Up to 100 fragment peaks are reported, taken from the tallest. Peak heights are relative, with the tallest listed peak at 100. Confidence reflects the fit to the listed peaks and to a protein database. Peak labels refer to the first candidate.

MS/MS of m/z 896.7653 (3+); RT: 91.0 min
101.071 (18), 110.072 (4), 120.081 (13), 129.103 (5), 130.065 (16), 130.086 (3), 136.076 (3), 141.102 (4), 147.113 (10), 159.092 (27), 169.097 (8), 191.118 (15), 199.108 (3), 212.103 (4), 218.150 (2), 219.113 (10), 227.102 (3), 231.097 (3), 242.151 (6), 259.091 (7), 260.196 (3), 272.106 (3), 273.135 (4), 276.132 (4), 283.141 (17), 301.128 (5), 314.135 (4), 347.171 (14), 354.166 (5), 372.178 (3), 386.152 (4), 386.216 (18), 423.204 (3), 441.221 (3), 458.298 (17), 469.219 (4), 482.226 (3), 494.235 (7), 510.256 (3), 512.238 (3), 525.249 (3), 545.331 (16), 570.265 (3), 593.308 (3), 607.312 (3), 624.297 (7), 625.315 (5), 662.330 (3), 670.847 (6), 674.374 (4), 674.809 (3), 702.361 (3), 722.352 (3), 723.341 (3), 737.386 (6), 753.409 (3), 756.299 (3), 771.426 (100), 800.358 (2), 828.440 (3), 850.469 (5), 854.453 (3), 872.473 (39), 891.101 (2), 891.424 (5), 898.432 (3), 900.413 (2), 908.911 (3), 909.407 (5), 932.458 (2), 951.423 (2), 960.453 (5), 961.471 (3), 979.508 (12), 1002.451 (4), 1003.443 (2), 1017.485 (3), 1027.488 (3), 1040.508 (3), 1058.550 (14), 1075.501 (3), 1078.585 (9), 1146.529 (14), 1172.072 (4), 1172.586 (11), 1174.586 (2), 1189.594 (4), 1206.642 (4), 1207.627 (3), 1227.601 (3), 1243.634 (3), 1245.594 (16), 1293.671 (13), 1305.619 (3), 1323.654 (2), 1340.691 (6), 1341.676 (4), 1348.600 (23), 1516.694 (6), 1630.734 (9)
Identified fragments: 147.11 -> y1 +K | 260.20 -> y2 +I | 458.30 -> y4 +PT | 545.33 -> y5 +S | 674.37 -> y6 +E | 771.43 -> y7 +P | 386.22 -> y7^2 | 872.47 -> y8 +T | 1058.55 -> y9 +W | 1172.59 -> y10 +N | 1243.63 -> y11 +A | 1340.69 -> y12 +P | 670.85 -> y12^2 | 219.11 -> b2 +AF | 347.17 -> b3 +Q | 593.31 -> b5 +FV | 722.35 -> b6 +E | 960.45 -> b8 +TH | 1017.49 -> b9 +G | 1146.53 -> b10 +E | 1245.59 -> b11 +V | 1348.60 -> b12 +C | 674.81 -> b12^2 | 1516.69 -> b14 +PA | 1630.73 -> b15 +N | 908.91 -> b16^2 +W | 129.10 -> y1-H2O | 130.09 -> y1-NH3 | 753.41 -> y7-H2O | 1323.65 -> y12-NH3 | 662.33 -> y12-NH3^2 | 191.12 -> a2 | 932.46 -> a8 | 141.10 -> internal PA-CO | 169.10 -> internal PA | 199.11 -> internal TP | 227.10 -> internal PE | 231.10 -> internal ET | 272.11 -> internal CPA | 273.14 -> internal NW-CO | 276.13 -> internal FQ | 283.14 -> internal PAN | 301.13 -> internal NW | 314.14 -> internal PES | 386.15 -> internal CPAN | 423.20 -> internal FQF | 469.22 -> internal PANW | 512.24 -> internal PESPT | 570.27 -> internal PANWT | 101.07 -> immonium Q | 110.07 -> immonium H | 120.08 -> immonium F | 159.09 -> immonium W | 909.41 -> b16^2 13C
Top hit: AFQFVETHGEVCPANWTPESPTIK - 0.99
Calculated mass: 2687.2690 Da; Matched intensity: 73%; Cleavages seen: 19 of 23

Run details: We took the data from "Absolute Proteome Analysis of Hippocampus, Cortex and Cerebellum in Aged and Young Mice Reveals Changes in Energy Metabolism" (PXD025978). Biological source: Mus musculus. The sample: strain: C57BL/10J; extract: SDS lysate, MED FASP LysC and trypsin digest. Proteins were cut into peptides with trypsin. Peptides were fragmented with HCD and the spectra were recorded on Q Exactive HF.